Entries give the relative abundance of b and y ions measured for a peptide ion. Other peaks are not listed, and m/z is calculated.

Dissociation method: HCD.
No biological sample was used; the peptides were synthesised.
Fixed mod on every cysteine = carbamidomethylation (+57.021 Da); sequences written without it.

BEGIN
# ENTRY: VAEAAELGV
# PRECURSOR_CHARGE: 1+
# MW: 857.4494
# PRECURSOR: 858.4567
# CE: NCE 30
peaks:
171.113/46 b2
175.108/8 y2
288.192/17 y3
300.155/78 b3
371.193/88 b4
442.230/85 b5
571.272/100 b6
684.356/21 b7
741.378/16 b8
END

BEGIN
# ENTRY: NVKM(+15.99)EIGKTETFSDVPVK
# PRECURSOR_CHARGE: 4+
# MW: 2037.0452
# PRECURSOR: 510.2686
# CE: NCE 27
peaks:
147.113/20 y1
172.121/5 y3++
246.181/5 y2
322.684/13 y6++
343.234/83 y3
396.219/6 y7++
416.548/3 b11+++
442.302/33 y4
458.750/6 b8++
509.273/5 b9++
557.329/37 y5
573.795/9 b10++
624.319/26 b11++
642.008/3 y17+++
644.361/100 y6
654.346/3 y12++
697.853/7 b12++
791.430/17 y7
798.882/19 b14++
848.417/3 b15++
848.927/5 y15++
892.477/4 y8
916.492/4 b8
1122.568/5 y10
END

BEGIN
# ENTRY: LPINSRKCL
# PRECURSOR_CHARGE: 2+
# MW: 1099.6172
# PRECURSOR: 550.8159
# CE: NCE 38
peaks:
132.102/2 y1
211.144/24 b2
292.133/5 y2
389.205/7 y6++
420.228/3 y3
445.747/10 y7++
485.269/3 b8++
494.274/57 y8++
576.329/3 y4
663.361/15 y5
777.404/100 y6
809.499/2 b7
890.488/62 y7
987.540/29 y8
END

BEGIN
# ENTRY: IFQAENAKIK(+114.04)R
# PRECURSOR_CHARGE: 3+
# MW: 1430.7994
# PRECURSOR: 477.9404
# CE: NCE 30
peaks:
175.119/9 y1
261.160/14 b2
329.722/2 y4++
365.240/3 y5++
417.257/11 y2
422.262/11 y6++
486.783/13 y7++
522.301/70 y8++
530.341/17 y3
586.331/76 y9++
658.436/15 y4
659.865/100 y10++
729.473/10 y5
843.516/11 y6
972.559/9 y7
1043.596/11 y8
END

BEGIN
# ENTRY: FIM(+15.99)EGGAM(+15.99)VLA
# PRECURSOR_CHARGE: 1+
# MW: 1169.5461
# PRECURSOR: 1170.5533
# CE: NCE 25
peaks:
408.195/3 b3
449.243/5 y4
537.238/4 b4
594.259/8 b5
634.323/8 y7
651.281/8 b6
722.318/32 b7
763.365/10 y8
869.353/56 b8
910.401/15 y9
968.422/100 b9
1081.506/63 b10
END

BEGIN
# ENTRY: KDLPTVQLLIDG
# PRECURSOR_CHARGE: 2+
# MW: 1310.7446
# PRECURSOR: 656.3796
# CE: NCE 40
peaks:
191.066/46 y2
244.129/20 b2
304.150/12 y3
327.695/6 b6++
357.213/42 b3
391.724/15 b7++
448.266/8 b8++
504.808/2 b9++
555.314/32 b5
654.382/52 b6
782.441/100 b7
895.525/72 b8
1008.609/20 b9
END

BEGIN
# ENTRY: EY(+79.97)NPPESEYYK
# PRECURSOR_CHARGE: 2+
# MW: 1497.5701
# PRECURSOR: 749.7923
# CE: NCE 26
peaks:
147.113/5 y1
310.176/6 y2
373.080/13 b2
458.208/2 y7++
473.239/9 y3
487.122/26 b3
506.735/33 y8++
563.756/4 y9++
584.175/2 b4
602.282/4 y4
689.314/13 y5
818.357/5 y6
915.409/46 y7
1012.462/100 y8
1126.505/18 y9
END

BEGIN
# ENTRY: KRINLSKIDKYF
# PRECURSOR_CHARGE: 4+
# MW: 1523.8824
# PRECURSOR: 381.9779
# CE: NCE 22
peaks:
166.086/100 y1
343.181/50 y5++
420.774/75 b7++
450.745/75 y7++
453.942/100 b11+++
457.245/25 y3
466.270/100 y11+++
507.287/50 y8++
572.271/100 y4
598.877/25 b10++
END

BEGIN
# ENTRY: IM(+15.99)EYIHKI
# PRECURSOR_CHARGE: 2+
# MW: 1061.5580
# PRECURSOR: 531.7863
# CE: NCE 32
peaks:
132.102/42 y1
260.197/77 y2
261.127/38 b2
390.169/26 b3
397.256/99 y3
466.239/27 b7++
475.244/91 y7++
510.340/25 y4
553.233/27 b4
666.317/6 b5
673.403/38 y5
802.446/100 y6
931.471/20 b7
949.481/81 y7
END